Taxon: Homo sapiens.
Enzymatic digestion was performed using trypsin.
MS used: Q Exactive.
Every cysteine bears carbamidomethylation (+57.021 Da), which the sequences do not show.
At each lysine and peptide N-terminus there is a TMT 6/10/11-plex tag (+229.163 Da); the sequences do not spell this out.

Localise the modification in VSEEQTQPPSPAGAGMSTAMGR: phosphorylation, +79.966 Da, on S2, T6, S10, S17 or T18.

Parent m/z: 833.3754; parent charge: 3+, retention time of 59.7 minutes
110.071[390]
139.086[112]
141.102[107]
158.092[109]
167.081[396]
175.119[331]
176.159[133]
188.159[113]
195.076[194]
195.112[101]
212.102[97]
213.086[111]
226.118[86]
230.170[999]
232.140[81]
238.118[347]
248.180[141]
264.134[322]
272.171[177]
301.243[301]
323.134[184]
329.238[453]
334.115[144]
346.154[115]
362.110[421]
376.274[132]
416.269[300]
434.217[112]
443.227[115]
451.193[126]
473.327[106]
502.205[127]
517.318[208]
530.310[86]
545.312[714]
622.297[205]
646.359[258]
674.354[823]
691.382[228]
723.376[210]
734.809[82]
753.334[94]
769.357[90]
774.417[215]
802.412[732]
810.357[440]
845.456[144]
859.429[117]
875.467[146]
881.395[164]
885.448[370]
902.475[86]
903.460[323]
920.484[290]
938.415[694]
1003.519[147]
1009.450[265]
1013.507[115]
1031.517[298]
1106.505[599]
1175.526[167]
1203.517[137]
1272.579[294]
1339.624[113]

The site of modification is S10; the peptide is VSEEQTQPPS[Phospho]PAGAGMSTAMGR. S10 fits b6 at 903.460 and b7 at 1031.517; the alternative, T6, fails to. Compatible with y8 at 810.357, y10 at 938.415 and y12 at 1106.505: S10. Not compatible: S17. b3 at 545.312, b4 at 674.354 and b5 at 802.412 can be explained by S10 but not by S2.

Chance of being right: 90%
Peak annotations:
* 158.092 = y1-NH3
* 175.119 = y1
* 195.112 = PP internal
* 226.118 = QP internal
* 230.170 = intact tag
* 232.140 = y2
* 301.243 = a1
* 329.238 = b1
* 346.154 = y3-NH3
* 362.110 = PPS[Phospho] internal
* 416.269 = b2
* 434.217 = y4
* 517.318 = a3
* 545.312 = b3
* 622.297 = y6
* 646.359 = a4
* 674.354 = b4
* 753.334 = y7
* 774.417 = a5
* 802.412 = b5
* 810.357 = y8
* 875.467 = a6
* 881.395 = y9
* 885.448 = b6-H2O
* 903.460 = b6
* 938.415 = y10
* 1003.519 = a7
* 1009.450 = y11
* 1013.507 = b7-H2O
* 1031.517 = b7
* 1106.505 = y12
* 1175.526 = y13-H3PO4
* 1272.579 = y14-H3PO4